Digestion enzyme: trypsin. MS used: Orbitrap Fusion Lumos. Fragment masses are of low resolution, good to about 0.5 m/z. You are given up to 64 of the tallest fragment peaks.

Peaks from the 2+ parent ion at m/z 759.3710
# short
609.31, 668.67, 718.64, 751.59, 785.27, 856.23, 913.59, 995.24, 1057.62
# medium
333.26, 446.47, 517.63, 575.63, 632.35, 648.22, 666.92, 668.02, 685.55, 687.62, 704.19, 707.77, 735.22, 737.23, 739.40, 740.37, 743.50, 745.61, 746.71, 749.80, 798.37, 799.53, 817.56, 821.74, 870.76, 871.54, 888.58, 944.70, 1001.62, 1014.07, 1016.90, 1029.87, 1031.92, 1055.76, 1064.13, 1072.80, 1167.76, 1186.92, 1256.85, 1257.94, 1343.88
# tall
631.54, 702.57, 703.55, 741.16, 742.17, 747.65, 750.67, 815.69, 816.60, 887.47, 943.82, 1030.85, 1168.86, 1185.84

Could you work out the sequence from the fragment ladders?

The precursor at m/z 759.3710 with charge 2+ has a neutral mass of 1516.727 Da.

y ions in order from the C-terminus, measured from water plus a proton (19.018):
y? 333.26: +314.24 = possibly K/Q + W (order not shown)
y? 446.47: +113.21 = L/I
y? 517.63: +71.16 = A
y? 631.54: +113.91 = N
y? 702.57: +71.03 = A
y? 815.69: +113.12 = L/I
y? 943.82: +128.13 = K/Q
y? 1030.85: +87.03 = S
MH+ - last y ion: 486.88 = a gap of unknown composition

b series, N-terminal end first, starting from the mass of a proton (1.007):
b? 575.63: +574.62 = a gap of unknown composition
b? 887.47: +311.84 = tentatively R + R
b? 1001.62: +114.15 = N
b? 1072.80: +71.18 = A
b? 1185.84: +113.04 = L/I
b? 1256.85: +71.01 = A
b? 1343.88: +87.03 = S
Remainder from the last b ion to MH+ minus water: 155.84 = R

So far the sequence reads {486.88}S(K/Q)LANALASR, with masses in place of the unread parts. Mass does not tell L from I, so L stands for either.

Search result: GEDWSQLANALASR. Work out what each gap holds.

The gap of 486.88 is GEDW, calculated 487.170.
Peptide mass: 1516.727 Da (calculated).

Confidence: near certain, 99%
Explained peaks:
| m/z | ion |
|---|---|
| 333.26 | y3 |
| 446.47 | y4 |
| 517.63 | y5 |
| 575.63 | b5 |
| 609.31 | y11^2 |
| 631.54 | y6 |
| 632.35 | y6 M+1 |
| 685.55 | b6-H2O or y7-NH3 |
| 702.57 | y7 |
| 750.67 | p-H2O^2 |
| 815.69 | y8 |
| 887.47 | b8 |
| 888.58 | b8 M+1 |
| 943.82 | y9 |
| 944.70 | y9 M+1 |
| 1001.62 | b9 |
| 1030.85 | y10 |
| 1031.92 | y10 M+1 |
| 1055.76 | b10-NH3 |
| 1072.80 | b10 |
| 1167.76 | b11-H2O |
| 1185.84 | b11 |
| 1186.92 | b11 M+1 |
| 1256.85 | b12 |
| 1257.94 | b12 M+1 |
| 1343.88 | b13 |